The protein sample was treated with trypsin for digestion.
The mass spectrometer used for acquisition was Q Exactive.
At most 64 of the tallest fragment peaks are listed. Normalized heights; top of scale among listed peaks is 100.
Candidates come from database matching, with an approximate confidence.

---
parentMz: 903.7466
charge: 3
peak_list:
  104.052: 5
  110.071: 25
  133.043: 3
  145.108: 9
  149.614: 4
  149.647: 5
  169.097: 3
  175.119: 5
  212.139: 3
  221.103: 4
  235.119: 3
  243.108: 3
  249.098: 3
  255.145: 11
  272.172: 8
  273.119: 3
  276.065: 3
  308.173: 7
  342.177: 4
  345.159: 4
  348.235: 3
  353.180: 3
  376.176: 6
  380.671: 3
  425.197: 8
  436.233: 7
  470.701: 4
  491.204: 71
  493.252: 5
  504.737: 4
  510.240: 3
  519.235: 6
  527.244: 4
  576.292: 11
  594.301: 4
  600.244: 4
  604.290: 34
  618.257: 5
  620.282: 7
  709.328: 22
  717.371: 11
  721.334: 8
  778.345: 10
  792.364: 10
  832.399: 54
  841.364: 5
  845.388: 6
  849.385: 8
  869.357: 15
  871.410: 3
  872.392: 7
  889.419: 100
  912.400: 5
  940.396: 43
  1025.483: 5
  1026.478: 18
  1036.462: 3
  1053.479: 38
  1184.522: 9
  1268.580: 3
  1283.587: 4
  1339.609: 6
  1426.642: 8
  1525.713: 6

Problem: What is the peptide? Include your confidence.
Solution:
1. (+144.10)-YQGTDC(+57.02)ALMVSANQHPATTC(+57.02)SPR, 99%

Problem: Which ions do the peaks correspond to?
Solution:
175.119,y1
272.172,y2
519.235,y4
620.282,y5
721.334,y6
792.364,y7
889.419,y8
1026.478,y9
1268.580,y11
1339.609,y12
1426.642,y13
1525.713,y14
308.173,b1
436.233,b2
493.252,b3
594.301,b4
709.328,b5
869.357,b6
940.396,b7
1053.479,b8
1184.522,b9
1283.587,b10
255.145,y2-NH3
342.177,y3-NH3
871.410,y8-H2O
872.392,y8-NH3
504.737,y9-H2O++
576.292,b4-H2O
1036.462,b8-NH3
841.364,a6
912.400,a7
1025.483,a8
169.097,int. PA
235.119,int. HP
243.108,int. NQ
273.119,int. SAN
276.065,int. DC(+57.02)
345.159,int. C(+57.02)AL
618.257,int. PATTC(+57.02)S
104.052,imm. M
110.071,imm. H
133.043,imm. C(cam)
145.108,intact tag

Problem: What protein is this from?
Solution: 5-oxoprolinase (Oplah, Q8K010), residues 582 to 604.

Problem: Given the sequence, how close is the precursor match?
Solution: The theoretical m/z is 903.7482, which gives an error of -1.7 ppm.

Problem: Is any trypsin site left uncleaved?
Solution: Missed cleavages: none.

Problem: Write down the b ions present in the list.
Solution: b1, b2, b3, b4, b5, b6, b7, b8, b9 and b10.